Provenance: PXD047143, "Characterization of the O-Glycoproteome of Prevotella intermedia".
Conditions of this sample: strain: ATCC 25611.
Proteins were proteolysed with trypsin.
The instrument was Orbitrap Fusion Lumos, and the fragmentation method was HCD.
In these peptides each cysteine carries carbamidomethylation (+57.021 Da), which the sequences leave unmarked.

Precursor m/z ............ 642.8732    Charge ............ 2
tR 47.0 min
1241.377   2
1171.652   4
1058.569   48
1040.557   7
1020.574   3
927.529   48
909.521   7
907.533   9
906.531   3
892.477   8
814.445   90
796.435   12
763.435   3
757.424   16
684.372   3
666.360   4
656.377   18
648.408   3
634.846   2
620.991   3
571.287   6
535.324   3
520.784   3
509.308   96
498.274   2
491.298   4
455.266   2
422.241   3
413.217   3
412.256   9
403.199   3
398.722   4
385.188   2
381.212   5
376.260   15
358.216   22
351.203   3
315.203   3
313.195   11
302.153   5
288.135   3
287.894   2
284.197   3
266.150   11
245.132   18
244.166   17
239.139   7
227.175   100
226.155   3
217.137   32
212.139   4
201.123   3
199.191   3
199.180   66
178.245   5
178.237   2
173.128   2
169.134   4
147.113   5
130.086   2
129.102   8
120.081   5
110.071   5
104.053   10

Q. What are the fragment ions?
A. b2 (227.18), y5 (509.31), y8 (814.45), a2 (199.18), y9 (927.53), y10 (1058.57), LM-CO internal (217.14), b3 (358.22), y6 (656.38), LM internal (245.13), y2 (244.17), y7 (757.42), y8-H2O (796.44), PPA internal (266.15), immonium M (104.05), y4 (412.26), y1-H2O (129.10), y9-H2O (909.52), y10-H2O (1040.56), MLG internal (302.15), immonium F (120.08), y1 (147.11), y11 (1171.65), y8-H2O++ (398.72), FPPA internal (413.22), y2-H2O (226.16), y10-H2O++ (520.78), MLGT internal (403.20), y3 (315.20), y1-NH3 (130.09), y9-H2O++ (455.27)

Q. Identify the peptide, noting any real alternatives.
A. LLMLGTFPPAPK (confidence 99%)

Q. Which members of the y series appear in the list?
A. y1, y2, y3, y4, y5, y6, y7, y8, y9, y10 and y11.

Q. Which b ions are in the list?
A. b2 and b3.

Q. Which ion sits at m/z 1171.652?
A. m/z 1171.652 corresponds to y11, i.e. the last 11 residues (LMLGTFPPAPK), charge 1+.